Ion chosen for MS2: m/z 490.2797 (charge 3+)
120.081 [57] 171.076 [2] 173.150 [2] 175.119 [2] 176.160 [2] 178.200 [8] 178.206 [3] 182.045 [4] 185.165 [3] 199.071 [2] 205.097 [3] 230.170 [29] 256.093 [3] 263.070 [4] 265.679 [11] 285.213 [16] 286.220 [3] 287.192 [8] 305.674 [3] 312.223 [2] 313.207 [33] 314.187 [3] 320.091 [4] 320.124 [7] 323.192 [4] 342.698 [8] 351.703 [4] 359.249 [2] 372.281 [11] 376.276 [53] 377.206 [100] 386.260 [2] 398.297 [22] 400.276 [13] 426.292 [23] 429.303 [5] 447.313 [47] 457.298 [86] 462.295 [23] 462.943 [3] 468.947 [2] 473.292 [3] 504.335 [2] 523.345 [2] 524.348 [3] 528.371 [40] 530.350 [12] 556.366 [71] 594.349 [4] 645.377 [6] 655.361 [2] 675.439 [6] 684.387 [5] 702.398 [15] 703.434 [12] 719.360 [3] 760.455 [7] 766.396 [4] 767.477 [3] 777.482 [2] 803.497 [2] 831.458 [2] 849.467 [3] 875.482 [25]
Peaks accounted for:
ion	m/z
b3	457.298
b4	556.366
immonium F	120.081
y1	376.276
y2	447.313
a4	528.371
intact tag	230.170
b7	875.482
y5-CH4SO	702.398
b2	400.276
y3-CH4SO	530.350
b5	703.434
a2	372.281
b1	287.192
b6	760.455
internal-FGD	320.124
a5	675.439
y4-CH4SO	645.377
a3	429.303
y3	594.349
internal-GDM(+15.99)	320.091
y5	766.396
internal-DM(+15.99)	263.070
internal-FG	205.097
y6-CH4SO	849.467
p-CH4SO^3+	468.947
y1-NH3	359.249
Rank 1: (+229.16)-GIGVFGDM(+15.99)AK(+229.16)
Match confidence: 99%
Molecular formula: C60[13C]8H111N13[15N]2O18S | Precursor error: +0.8 ppm | Organism: Mus musculus | Measured neutral mass: 1467.817 Da

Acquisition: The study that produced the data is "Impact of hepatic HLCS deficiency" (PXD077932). The biological source of the sample is Mus musculus. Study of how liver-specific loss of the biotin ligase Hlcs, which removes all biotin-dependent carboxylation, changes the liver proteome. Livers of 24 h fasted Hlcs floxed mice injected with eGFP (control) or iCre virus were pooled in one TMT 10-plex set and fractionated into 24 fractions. Experimental condition: run type: fraction series; material: liver; genotype: Hlcs floxed; time: 24 h fasted; tmt mix: eGFP-injected control and iCre-injected Hlcs liver knockout; fraction: 9. The sample was digested using trypsin. Peptides were fragmented with HCD and the spectra were recorded on Orbitrap Fusion Lumos.